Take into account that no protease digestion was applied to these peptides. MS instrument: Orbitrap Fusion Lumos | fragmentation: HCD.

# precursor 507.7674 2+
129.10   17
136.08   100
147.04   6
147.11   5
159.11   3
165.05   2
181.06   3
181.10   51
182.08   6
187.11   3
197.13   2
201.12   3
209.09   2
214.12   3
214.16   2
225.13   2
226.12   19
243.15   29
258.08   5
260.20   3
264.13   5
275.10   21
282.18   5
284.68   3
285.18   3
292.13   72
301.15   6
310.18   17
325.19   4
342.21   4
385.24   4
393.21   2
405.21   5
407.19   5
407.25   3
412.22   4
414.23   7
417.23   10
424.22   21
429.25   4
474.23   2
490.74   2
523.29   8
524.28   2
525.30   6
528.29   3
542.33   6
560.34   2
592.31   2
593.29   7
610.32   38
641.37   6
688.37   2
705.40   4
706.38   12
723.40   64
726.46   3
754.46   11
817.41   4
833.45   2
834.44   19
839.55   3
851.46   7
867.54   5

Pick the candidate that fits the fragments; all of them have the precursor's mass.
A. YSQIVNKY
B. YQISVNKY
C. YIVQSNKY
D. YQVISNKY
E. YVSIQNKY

Chosen: B (YQISVNKY).

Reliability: 99%
Assignments: 182.08 = y1, 310.18 = y2, 424.22 = y3, 523.29 = y4, 610.32 = y5, 723.40 = y6, 851.46 = y7, 292.13 = b2, 405.21 = b3, 833.45 = b7, 417.23 = b7++, 407.19 = y3-NH3, 592.31 = y5-H2O, 593.29 = y5-NH3, 705.40 = y6-H2O, 706.38 = y6-NH3, 834.44 = y7-NH3, 275.10 = b2-NH3, 474.23 = b4-H2O, 264.13 = a2, 159.11 = internal-SV-CO, 187.11 = internal-SV, 201.12 = internal-IS, 214.12 = internal-VN, 243.15 = internal-NK, 301.15 = internal-SVN, 342.21 = internal-VNK, 414.23 = internal-ISVN, 429.25 = internal-SVNK, 136.08 = imm. Y